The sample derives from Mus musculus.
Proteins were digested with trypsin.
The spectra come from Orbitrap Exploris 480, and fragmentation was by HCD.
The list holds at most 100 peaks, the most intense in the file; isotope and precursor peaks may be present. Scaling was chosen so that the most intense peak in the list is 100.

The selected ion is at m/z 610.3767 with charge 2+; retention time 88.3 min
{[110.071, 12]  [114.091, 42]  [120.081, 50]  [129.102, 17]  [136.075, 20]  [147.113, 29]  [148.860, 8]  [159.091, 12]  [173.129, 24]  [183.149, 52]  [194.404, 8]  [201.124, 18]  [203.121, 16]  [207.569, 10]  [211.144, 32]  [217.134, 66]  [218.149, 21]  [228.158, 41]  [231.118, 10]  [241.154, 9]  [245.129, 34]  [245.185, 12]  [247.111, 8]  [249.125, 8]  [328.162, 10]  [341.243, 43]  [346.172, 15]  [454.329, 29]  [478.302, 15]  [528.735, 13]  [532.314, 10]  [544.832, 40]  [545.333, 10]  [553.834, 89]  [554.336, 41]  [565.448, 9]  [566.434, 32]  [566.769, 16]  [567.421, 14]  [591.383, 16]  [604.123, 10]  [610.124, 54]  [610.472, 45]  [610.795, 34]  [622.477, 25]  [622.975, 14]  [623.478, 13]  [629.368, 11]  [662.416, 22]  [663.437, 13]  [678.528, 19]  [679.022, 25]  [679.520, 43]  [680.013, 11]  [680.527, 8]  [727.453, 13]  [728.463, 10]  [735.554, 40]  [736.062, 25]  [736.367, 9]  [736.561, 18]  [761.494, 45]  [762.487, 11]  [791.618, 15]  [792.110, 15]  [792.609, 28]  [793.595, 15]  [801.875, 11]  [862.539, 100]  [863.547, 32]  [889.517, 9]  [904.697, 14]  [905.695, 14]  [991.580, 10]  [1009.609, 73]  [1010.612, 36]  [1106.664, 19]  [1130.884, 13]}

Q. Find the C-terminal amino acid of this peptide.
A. K, lysine.

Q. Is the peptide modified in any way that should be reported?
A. No, there is none to report.

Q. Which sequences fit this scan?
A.
* LPFTVALFIAK | high

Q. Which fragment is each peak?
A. 862.539: y8, 553.834: y10++, 1009.609: y9, 217.134: internal-PF-CO, 183.149: a2, 120.081: imm. F, 761.494: y7, 554.336: y10++ isotope, 544.832: y10-H2O++, 1010.612: y9 isotope, 245.129: internal-PF, 211.144: b2, 863.547: y8 isotope, 147.113: y1, 662.416: y6, 218.149: y2, 1106.664: y10, 201.124: y2-NH3, 129.102: y1-H2O, 591.383: y5, 478.302: y4, 629.368: b6, 991.580: y9-H2O, 545.333: y10-H2O++ isotope, 889.517: b8, 249.125: internal-FT